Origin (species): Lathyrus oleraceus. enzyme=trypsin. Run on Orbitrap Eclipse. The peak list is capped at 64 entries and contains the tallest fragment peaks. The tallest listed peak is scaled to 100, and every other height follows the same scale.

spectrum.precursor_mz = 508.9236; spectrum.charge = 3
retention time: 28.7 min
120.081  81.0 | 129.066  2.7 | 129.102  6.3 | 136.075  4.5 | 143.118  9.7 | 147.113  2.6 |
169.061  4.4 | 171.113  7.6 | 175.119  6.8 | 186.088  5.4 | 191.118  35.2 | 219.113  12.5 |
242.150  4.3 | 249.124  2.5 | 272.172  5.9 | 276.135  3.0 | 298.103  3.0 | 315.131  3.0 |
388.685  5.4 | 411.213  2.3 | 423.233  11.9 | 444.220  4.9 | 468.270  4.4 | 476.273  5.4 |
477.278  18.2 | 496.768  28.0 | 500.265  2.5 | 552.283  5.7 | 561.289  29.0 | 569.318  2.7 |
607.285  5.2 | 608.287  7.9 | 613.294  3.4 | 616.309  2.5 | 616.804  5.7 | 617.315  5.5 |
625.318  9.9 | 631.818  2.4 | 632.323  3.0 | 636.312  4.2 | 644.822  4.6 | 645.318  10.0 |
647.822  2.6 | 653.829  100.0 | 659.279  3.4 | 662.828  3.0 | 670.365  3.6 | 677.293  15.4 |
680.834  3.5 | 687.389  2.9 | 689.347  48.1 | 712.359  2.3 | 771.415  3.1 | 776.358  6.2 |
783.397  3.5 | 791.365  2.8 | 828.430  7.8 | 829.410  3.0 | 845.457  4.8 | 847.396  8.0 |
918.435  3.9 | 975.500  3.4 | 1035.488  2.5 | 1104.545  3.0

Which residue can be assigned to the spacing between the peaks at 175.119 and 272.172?
The peaks are 97.053 apart, matching proline (P) with residue mass 97.053.

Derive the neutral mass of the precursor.
The calculation (m/z − 1.00728) × 3 returns 1523.749 Da.

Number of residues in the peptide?
Peptide length = 14 residues.

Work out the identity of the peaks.
* 120.081 = imm(F)
* 129.066 = int AG
* 175.119 = y1
* 186.088 = int GQ
* 191.118 = a2
* 219.113 = b2
* 272.172 = y2
* 276.135 = b3
* 315.131 = int GQE
* 423.233 = y8 2+
* 468.270 = y4-NH3
* 496.768 = y9 2+
* 552.283 = y10-H2O 2+
* 561.289 = y10 2+
* 569.318 = y5-NH3
* 616.309 = y11-H2O 2+
* 616.804 = y11-NH3 2+
* 625.318 = y11 2+
* 644.822 = y12-H2O 2+
* 645.318 = y12-NH3 2+
* 653.829 = y12 2+
* 670.365 = y6-NH3
* 680.834 = y13-NH3 2+
* 687.389 = y6
* 689.347 = y13 2+
* 771.415 = y7-NH3
* 828.430 = y8-NH3
* 845.457 = y8
* 975.500 = y9-NH3
* 1104.545 = y10-NH3

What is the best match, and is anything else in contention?
FAGQEFGTTTGRPR
Reliability: 99%
Not ruled out: none

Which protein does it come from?
Adenylosuccinate synthetase, chloroplastic (PURA, A0A9D5AYP6, Pisum sativum), residues 353 to 366.

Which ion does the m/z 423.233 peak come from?
That's y8 2+ at m/z 423.233, in other words the last 8 residues (GTTTGRPR), charge 2+.